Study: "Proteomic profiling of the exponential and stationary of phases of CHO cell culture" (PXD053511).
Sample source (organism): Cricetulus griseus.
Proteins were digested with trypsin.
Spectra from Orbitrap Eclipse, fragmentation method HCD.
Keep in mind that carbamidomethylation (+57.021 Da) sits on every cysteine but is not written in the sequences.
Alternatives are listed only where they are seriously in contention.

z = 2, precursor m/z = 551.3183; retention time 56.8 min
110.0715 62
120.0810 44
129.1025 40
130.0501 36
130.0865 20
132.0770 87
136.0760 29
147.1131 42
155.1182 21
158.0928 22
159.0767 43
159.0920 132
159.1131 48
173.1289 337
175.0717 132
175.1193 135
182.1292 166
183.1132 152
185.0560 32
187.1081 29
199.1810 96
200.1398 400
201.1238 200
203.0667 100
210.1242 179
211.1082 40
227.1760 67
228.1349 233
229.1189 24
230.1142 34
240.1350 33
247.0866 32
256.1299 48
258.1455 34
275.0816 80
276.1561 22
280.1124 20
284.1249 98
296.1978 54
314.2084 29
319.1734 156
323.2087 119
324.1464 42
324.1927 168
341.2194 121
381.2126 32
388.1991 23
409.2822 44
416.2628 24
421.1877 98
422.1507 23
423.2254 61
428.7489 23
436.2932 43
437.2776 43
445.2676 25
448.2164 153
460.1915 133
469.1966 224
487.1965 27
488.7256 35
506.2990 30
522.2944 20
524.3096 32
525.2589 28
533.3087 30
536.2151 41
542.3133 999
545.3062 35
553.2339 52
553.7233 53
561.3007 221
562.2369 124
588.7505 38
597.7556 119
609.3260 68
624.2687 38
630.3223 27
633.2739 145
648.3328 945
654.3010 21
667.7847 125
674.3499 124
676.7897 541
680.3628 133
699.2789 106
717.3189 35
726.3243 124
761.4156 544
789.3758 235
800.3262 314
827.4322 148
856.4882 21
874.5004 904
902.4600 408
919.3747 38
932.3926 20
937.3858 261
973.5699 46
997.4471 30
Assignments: 158.09 = y_1-NH3, 173.13 = LS-CO internal, 175.12 = y_1, 183.11 = LS-H2O internal, 199.18 = LL-CO internal, 200.14 = a_2, 201.12 = LS internal, 210.12 = b_2-H2O, 211.11 = b_2-NH3, 227.18 = LL internal, 228.13 = b_2, 296.20 = LLS-H2O internal, 314.21 = LLS internal, 319.17 = y_3, 323.21 = b_3-H2O, 324.19 = b_3-NH3, 341.22 = b_3, 381.21 = y_7 2+, 428.75 = y_8-H2O 2+, 436.29 = b_4-H2O, 437.28 = b_4-NH3, 448.22 = y_4, 524.31 = b_5-NH3, 542.31 = prec-H2O 2+, 561.30 = y_5, 630.32 = y_6-H2O, 648.33 = y_6, 761.42 = y_7, 856.49 = y_8-H2O, 874.50 = y_8, 973.57 = y_9
Top candidate: QVLLSLEGSR
Certainty: 99%
Modifications: none | Theoretical neutral mass: 1100.6190 Da | Matched intensity: 53% | Backbone bonds with an ion: 8 of 9 | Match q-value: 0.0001 | Measured neutral mass: 1100.622 Da | Order not fixed by the main ion series: G8-S9
Likely also present: NCFASVFEK (2+, m/z 551.26): 147.11 = y_1, 275.08 = b_2, 276.16 = y_2, 422.15 = b_3, 423.23 = y_3, 522.29 = y_4, 609.33 = y_5, 680.36 = y_6, 827.43 = y_7